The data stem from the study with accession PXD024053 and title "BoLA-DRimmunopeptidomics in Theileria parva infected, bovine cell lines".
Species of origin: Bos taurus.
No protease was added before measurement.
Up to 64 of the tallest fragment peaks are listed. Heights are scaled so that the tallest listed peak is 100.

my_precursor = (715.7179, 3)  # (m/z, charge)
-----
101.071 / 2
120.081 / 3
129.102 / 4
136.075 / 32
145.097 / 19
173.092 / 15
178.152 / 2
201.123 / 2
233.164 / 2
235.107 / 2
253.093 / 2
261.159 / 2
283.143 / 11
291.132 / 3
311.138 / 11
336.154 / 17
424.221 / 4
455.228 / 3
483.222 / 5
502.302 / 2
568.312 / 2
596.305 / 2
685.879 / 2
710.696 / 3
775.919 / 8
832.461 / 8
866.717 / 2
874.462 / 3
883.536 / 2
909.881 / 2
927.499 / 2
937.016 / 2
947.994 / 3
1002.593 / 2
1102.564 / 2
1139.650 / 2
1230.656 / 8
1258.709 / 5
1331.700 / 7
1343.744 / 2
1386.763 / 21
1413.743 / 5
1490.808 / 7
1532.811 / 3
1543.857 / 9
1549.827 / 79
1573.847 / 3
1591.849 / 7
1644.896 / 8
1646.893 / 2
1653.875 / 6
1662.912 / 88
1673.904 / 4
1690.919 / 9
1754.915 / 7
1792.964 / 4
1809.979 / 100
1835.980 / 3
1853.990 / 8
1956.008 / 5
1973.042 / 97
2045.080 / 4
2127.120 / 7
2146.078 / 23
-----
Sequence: TAYFLYQQQGRLDKLTVT
Confidence: fairly high
Modifications: none; Molecular formula: C98H153N25O29; Calculated monoisotopic mass: 2144.1266 Da; Explained intensity: 76%; Bond coverage: 7 of 17; Order taken from the database: T1-A2, G10-T18
Ions assigned:
-----
101.071 / 2 Q immonium
120.081 / 3 F immonium
129.102 / 4 none
136.075 / 32 Y immonium
145.097 / 19 a2
173.092 / 15 b2
178.152 / 2 none
201.123 / 2 y2-H2O
233.164 / 2 internal FL-CO
235.107 / 2 internal AY
253.093 / 2 none
261.159 / 2 internal FL
283.143 / 11 internal YF-CO
291.132 / 3 none
311.138 / 11 internal YF
336.154 / 17 b3
424.221 / 4 internal YFL
455.228 / 3 a4
483.222 / 5 b4
502.302 / 2 none
568.312 / 2 a5
596.305 / 2 b5
685.879 / 2 none
710.696 / 3 none
775.919 / 8 none
832.461 / 8 none
866.717 / 2 none
874.462 / 3 none
883.536 / 2 none
909.881 / 2 none
927.499 / 2 none
937.016 / 2 none
947.994 / 3 none
1002.593 / 2 y9
1102.564 / 2 none
1139.650 / 2 none
1230.656 / 8 none
1258.709 / 5 y11
1331.700 / 7 none
1343.744 / 2 none
1386.763 / 21 y12
1413.743 / 5 none
1490.808 / 7 none
1532.811 / 3 y13-NH3
1543.857 / 9 none
1549.827 / 79 y13
1573.847 / 3 none
1591.849 / 7 none
1644.896 / 8 y14-H2O
1646.893 / 2 none
1653.875 / 6 none
1662.912 / 88 y14
1673.904 / 4 none
1690.919 / 9 none
1754.915 / 7 none
1792.964 / 4 y15-NH3
1809.979 / 100 y15
1835.980 / 3 none
1853.990 / 8 none
1956.008 / 5 y16-NH3
1973.042 / 97 y16
2045.080 / 4 none
2127.120 / 7 none
2146.078 / 23 none
-----